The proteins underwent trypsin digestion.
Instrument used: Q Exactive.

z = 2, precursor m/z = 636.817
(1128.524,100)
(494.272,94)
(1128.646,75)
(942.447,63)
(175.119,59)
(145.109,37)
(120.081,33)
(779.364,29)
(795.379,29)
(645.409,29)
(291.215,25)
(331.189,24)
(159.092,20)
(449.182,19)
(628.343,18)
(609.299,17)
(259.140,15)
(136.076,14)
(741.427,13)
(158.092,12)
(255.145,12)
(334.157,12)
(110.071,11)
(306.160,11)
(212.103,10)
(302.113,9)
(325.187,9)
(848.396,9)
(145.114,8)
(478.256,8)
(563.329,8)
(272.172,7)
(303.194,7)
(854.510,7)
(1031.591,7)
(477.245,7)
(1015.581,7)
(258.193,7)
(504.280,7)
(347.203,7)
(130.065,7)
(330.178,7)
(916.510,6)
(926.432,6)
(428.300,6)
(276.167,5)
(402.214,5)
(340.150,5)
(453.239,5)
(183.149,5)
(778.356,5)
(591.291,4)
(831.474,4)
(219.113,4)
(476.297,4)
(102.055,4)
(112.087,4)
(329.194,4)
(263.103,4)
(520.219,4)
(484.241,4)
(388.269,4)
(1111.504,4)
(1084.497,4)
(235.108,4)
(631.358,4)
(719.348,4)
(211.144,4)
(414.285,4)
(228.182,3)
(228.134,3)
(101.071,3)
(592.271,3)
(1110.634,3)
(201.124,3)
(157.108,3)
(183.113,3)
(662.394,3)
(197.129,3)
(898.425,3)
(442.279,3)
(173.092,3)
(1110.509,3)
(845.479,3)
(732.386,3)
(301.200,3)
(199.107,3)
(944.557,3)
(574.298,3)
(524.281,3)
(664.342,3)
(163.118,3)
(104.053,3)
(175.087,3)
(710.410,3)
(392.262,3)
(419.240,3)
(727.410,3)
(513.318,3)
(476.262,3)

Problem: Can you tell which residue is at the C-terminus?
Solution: Arginine (R)

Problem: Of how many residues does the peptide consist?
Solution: Residues: 8.

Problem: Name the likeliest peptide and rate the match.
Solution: (+144.10)-WFWDFATR [very strong, 99%]

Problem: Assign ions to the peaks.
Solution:
112.09  immonium R-NH3
120.08  immonium F
145.11  cleaved tag
157.11  y1-H2O+
158.09  y1-NH3+
159.09  immonium W
173.09  internal AT
175.12  y1+
219.11  internal FA
235.11  internal DF-CO
259.14  y2-NH3+
263.10  internal DF
276.17  y2+
302.11  internal WD
303.19  a1+
306.16  internal FW-CO
329.19  y3-H2O+
330.18  y3-NH3+
331.19  b1+
334.16  internal FW
347.20  y3+
449.18  internal FWD
476.26  y4-H2O+
477.25  y4-NH3+
478.26  b2+
494.27  y4+
520.22  internal WDFA
591.29  y5-H2O+
592.27  y5-NH3+
609.30  y5+
664.34  b3+
778.36  y6-NH3+
779.36  b4+
795.38  y6+
926.43  b5+
942.45  y7+

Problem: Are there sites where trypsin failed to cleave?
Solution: It has none.